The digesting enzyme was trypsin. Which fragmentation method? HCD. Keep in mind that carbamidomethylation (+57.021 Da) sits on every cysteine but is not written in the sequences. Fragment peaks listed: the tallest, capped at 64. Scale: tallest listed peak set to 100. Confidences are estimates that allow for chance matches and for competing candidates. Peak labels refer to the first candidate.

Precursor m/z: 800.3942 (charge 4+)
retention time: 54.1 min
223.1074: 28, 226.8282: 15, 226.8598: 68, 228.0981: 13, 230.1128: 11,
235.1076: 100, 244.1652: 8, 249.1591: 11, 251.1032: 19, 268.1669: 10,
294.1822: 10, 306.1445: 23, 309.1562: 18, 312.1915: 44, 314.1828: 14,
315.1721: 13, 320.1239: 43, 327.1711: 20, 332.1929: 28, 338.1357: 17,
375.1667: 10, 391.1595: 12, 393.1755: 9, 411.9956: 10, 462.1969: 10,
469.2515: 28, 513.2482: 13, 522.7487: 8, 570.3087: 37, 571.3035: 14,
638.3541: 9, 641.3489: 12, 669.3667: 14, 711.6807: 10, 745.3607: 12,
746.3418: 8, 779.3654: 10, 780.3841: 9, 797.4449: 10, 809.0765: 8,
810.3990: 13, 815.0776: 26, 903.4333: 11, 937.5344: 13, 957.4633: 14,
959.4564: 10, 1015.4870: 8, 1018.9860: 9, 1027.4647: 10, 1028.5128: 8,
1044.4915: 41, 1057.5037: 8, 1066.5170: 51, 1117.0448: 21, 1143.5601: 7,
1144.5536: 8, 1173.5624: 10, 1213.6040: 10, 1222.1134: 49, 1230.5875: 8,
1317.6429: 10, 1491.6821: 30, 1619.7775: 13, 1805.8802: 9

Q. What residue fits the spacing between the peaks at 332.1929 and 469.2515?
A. The gap comes to 137.0586. The residue that fits is histidine (H), residue mass 137.0589.

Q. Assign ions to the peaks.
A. 332.19 is y3; 469.25 is y4; 570.31 is y5; 669.37 is y6; 957.46 is y8; 1044.49 is y9; 522.75 is y9^2; 1143.56 is y10; 1230.59 is y11; 1317.64 is y12; 1491.68 is y14; 746.34 is y14^2; 1619.78 is y15; 810.40 is y15^2; 1805.88 is y16; 903.43 is y16^2; 1066.52 is y19^2; 1117.04 is y20^2; 1173.56 is y21^2; 1222.11 is y22^2; 815.08 is y22^3; 235.11 is b2; 306.14 is b3; 393.18 is b4; 1028.51 is b19^2; 314.18 is y3-H2O; 315.17 is y3-NH3; 1027.46 is y9-NH3; 1057.50 is y19-H2O^2; 1213.60 is y22-NH3^2; 375.17 is b4-H2O; 462.20 is b5-H2O; 223.11 is int(SY-CO); 230.11 is int(TQ); 251.10 is int(SY); 294.18 is int(PLT-H2O); 312.19 is int(PLT); 320.12 is int(SSY-H2O); 338.14 is int(SSY); 513.25 is int(PTQW); 638.35 is int(PLTPTQ); 1144.55 is y10 13C

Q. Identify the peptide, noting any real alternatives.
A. YAASSYLPLTPTQWKSSSSVSCQVTHQGK
Confidence: very high

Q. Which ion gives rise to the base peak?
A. m/z 235.1076 is due to b2, that is, the first 2 residues (YA), charge 1+.

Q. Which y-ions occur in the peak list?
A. y3, y4, y5, y6, y8, y9, y10, y11, y12, y14, y15, y16, y19, y20, y21 and y22.

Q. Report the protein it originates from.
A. Immmunoglobulin lambda light chain variable region (IGL, A0A0A1E487), residues 197 to 225.

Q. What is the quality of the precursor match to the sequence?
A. Error in ppm: +0.8 (calculated m/z 800.3936).